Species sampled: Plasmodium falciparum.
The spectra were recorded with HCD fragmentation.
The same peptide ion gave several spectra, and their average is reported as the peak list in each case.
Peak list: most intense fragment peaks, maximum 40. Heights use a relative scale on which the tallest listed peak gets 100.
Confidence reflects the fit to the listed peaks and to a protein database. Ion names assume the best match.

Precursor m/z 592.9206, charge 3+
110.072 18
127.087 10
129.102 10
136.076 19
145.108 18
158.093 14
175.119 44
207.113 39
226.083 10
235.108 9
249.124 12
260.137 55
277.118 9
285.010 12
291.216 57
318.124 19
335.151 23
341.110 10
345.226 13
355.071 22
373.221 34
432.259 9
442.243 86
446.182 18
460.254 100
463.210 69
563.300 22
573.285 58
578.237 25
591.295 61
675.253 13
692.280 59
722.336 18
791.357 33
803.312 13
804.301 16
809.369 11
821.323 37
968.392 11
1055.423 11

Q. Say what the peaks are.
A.
y1 +R: 175.119
y2 +C[Carbamidomethyl]: 335.151
y3 +Q: 463.210
y4 +D: 578.237
y5 +N: 692.280
y6 +E: 821.323
y7 +F: 968.392
y8 +S: 1055.423
b1 +[iTRAQ4plex]-D: 260.137
b2 +I: 373.221
b3 +S: 460.254
b4 +M: 591.295
b5 +M: 722.336
b6 +S: 809.369
y1-NH3: 158.093
y2-NH3: 318.124
y3-NH3: 446.182
y5-NH3: 675.253
y6-H2O: 803.312
y6-NH3: 804.301
b3-H2O: 442.243
b4-H2O: 573.285
b6-H2O: 791.357
a2: 345.226
a3: 432.259
a4: 563.300
int. SF-CO: 207.113
int. SF: 235.108
int. FE-CO: 249.124
int. FE: 277.118
intact tag: 145.108

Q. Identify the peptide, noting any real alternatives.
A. [iTRAQ4plex]-DISMMSFENDQC[Carbamidomethyl]R - high, 99%